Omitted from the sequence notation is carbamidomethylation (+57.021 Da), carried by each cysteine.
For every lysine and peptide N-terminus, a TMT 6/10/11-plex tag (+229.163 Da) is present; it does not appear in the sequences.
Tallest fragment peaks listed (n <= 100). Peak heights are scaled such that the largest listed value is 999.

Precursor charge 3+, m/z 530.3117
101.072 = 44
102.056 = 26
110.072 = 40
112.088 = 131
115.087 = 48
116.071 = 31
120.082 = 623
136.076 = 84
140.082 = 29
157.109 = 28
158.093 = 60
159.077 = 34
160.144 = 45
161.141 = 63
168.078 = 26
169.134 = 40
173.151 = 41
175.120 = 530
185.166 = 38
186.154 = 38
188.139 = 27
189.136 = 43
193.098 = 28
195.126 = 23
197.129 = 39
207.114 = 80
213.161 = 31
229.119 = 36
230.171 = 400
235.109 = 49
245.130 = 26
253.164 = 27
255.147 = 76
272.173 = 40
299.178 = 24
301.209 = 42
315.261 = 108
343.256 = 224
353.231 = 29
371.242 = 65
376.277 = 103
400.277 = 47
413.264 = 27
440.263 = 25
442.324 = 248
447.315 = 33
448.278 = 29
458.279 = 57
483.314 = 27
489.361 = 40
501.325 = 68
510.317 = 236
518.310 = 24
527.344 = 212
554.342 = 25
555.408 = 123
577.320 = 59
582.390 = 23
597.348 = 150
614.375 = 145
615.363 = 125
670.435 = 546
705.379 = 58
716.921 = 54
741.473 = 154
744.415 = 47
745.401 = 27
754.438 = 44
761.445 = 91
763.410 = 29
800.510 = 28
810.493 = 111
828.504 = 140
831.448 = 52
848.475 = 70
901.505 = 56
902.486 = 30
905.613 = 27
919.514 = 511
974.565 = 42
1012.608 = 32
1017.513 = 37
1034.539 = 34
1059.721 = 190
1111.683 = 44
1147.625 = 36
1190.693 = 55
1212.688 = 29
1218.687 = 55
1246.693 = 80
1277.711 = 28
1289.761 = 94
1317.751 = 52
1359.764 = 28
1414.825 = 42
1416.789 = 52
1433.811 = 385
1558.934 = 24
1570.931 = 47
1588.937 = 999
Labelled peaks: 175.120 y1 +R; 272.173 y2 +P; 371.242 y3 +V; 518.310 y4 +F; 615.363 y5 +P; 1012.608 y8 +QIR; 1212.688 y10 +AE; 448.278 b2 +FA; 577.320 b3 +E; 705.379 b4 +Q; 974.565 b6 +IR; 1218.687 b8 +PF; 1317.751 b9 +V; 157.109 y1-H2O; 158.093 y1-NH3; 255.147 y2-NH3; 353.231 y3-H2O; 754.438 y6-NH3; 1190.693 a8; 1289.761 a9; 101.072 immonium Q; 102.056 immonium E; 112.088 immonium R-NH3; 120.082 immonium F; 230.171 tag ion
Plausible peptides:
1) FAEQIRPFVPR [99%]
Modified residues: only the fixed ones
Chemical formula: C72[13C]4H118N19[15N]O17
Matched intensity: 28%
Cleavages seen: 9 of 10
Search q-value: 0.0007
Precursor neutral mass: 1587.913 Da
Residues whose order the peaks leave open: I5-R6

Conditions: Organism of origin: Cupriavidus necator H16. The sample: strain: H16; material: cells. The sample was digested using trypsin. Recorded on Q Exactive. Note that fragments of known charge are reported as if singly charged.